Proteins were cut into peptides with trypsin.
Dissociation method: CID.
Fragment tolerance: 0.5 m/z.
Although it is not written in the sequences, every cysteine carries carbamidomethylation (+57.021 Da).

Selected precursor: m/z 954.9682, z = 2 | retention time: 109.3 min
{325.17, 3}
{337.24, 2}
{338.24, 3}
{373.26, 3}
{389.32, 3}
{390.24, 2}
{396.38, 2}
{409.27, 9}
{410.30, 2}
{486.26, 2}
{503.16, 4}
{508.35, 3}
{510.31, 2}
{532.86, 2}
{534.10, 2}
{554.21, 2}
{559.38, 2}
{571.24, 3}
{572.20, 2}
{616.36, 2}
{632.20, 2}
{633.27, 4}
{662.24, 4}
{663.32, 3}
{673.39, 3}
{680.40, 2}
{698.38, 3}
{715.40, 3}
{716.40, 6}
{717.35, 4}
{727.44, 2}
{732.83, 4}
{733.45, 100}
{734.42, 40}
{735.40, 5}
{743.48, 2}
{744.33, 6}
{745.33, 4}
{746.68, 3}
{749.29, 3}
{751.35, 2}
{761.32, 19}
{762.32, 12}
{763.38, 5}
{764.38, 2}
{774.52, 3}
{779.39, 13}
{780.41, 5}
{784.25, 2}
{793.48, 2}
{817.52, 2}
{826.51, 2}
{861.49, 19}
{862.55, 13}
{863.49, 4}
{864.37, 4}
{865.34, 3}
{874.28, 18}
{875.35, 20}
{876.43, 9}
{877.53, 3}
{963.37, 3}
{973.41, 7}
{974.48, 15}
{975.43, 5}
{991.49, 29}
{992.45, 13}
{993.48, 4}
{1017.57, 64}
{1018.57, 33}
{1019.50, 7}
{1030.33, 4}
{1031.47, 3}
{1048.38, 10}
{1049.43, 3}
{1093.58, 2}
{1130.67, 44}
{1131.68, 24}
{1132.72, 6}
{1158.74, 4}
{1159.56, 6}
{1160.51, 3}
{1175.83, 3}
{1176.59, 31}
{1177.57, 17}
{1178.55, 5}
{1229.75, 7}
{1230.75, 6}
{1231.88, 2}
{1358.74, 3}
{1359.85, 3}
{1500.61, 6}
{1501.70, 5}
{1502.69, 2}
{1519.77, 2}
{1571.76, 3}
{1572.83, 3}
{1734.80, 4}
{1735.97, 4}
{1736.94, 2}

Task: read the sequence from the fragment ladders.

The precursor sits at m/z 954.9682 with charge 2+, so the neutral mass is 1907.922 Da.

y ladder, starting at 19.018 for water plus a proton, read from the C-terminus:
y2 338.24: +319.22 = a mass that would fit R + Y
y3 409.27: +71.03 = A
y4 508.35: +99.08 = V
y6 733.45: +225.10 = a mass that would fit K/Q + P
y7 861.49: +128.04 = K/Q
y 1017.57: +156.08 = a mass that would fit R, or G + V
y 1130.67: +113.10 = L/I
y 1229.75: +99.08 = V
y 1358.74: +128.99 = E
Spacing between the final y ion and MH+: 550.19 = unidentified residues

The b series goes from the N-terminus, and its starting value is a proton (1.007):
b 779.39: +778.38 = unidentified residues
b 991.49: +212.10 = a mass that would fit D + P, or L/I + V
b 1048.38: +56.89 = G
b 1176.59: +128.21 = K/Q
b 1571.76: +395.17 = unidentified residues
b 1734.80: +163.04 = Y
Interval from the last b ion to the full peptide (MH+ less H2O): 156.12 = R

Joining the ladders at b 991.49 and y 1017.57: 99.12 = V

So far the sequence reads [550.19 Da]EVLVG(K/Q)[225.10 Da]VAYR, with masses in place of the unread parts. Mass does not tell L from I, so L stands for either.

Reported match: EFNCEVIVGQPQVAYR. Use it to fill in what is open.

- EFNC[Carbamidomethyl]: calculated 550.185, observed 550.19
- PQ: calculated 225.111, observed 225.10
Calculated mass 1907.920 Da; observed 1907.922 Da.

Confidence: secure, 99%
Assigned peaks: 338.24 y2, 373.26 b3-H2O, 409.27 y3, 410.30 y3 isotope, 508.35 y4, 662.24 b5-H2O, 715.40 y6-H2O, 716.40 y6-NH3, 733.45 y6, 734.42 y6 isotope, 751.35 a6, 761.32 b6-H2O, 779.39 b6, 780.41 b6 isotope, 861.49 y7, 862.55 y7 isotope, 874.28 b7-H2O, 875.35 b7-NH3, 876.43 b7-NH3 isotope, 973.41 b8-H2O, 974.48 b8-NH3, 975.43 b8-NH3 isotope, 991.49 b8, 992.45 b8 isotope, 1017.57 y9, 1018.57 y9 isotope, 1048.38 b9, 1049.43 b9 isotope, 1130.67 y10, 1131.68 y10 isotope, 1159.56 b10-NH3, 1160.51 b10-NH3 isotope, 1176.59 b10, 1177.57 b10 isotope, 1229.75 y11, 1230.75 y11 isotope, 1358.74 y12, 1359.85 y12 isotope, 1571.76 b14, 1572.83 b14 isotope, 1734.80 b15, 1735.97 b15 isotope